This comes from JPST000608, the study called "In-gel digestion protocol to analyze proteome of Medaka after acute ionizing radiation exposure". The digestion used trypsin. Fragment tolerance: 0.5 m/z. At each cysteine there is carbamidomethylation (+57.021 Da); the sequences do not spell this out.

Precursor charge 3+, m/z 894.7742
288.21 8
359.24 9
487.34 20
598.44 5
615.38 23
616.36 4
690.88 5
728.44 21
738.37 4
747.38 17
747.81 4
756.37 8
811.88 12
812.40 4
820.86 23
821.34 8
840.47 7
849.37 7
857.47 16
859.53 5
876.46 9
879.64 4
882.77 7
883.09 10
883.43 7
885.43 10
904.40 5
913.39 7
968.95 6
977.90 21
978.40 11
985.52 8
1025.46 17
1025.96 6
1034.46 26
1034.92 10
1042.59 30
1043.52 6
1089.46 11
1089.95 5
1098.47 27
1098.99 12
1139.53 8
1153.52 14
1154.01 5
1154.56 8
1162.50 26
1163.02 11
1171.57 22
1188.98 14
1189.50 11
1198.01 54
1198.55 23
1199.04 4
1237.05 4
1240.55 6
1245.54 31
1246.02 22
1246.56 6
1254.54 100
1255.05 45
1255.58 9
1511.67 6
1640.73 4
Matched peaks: 288.21 -> y2, 359.24 -> y3, 487.34 -> y4, 615.38 -> y5, 728.44 -> y6, 857.47 -> y7, 985.52 -> y8, 1042.59 -> y9, 1171.57 -> y10, 1139.53 -> y20^2+, 1025.46 -> b9, 1153.52 -> b10, 1240.55 -> b11, 1511.67 -> b14, 1640.73 -> b15, 820.86 -> b15^2+, 849.37 -> b16^2+, 913.39 -> b17^2+, 977.90 -> b18^2+, 1034.46 -> b19^2+, 1098.47 -> b20^2+, 1162.50 -> b21^2+, 1198.01 -> b22^2+, 1254.54 -> b23^2+, 690.88 -> b13-18^2+, 747.38 -> b14-18^2+, 811.88 -> b15-18^2+, 904.40 -> b17-18^2+, 968.95 -> b18-18^2+, 1089.46 -> b20-18^2+, 1245.54 -> b23-18^2+, 756.37 -> b14^2+ or y14-18^2+, 1188.98 -> y21^2+ or b22-18^2+, 616.36 -> y5 isotope, 1043.52 -> y9 isotope
Ranking: {"GTFVSFDRDQSGTIEGQELQQAIR": "99%"}
Mods: none | Elemental formula: C114H180N34O41 | Calculated mass: 2681.3045 Da | Mass error: -1.4 ppm | Share of listed intensity explained: 69% | Cleavages seen: 14 of 23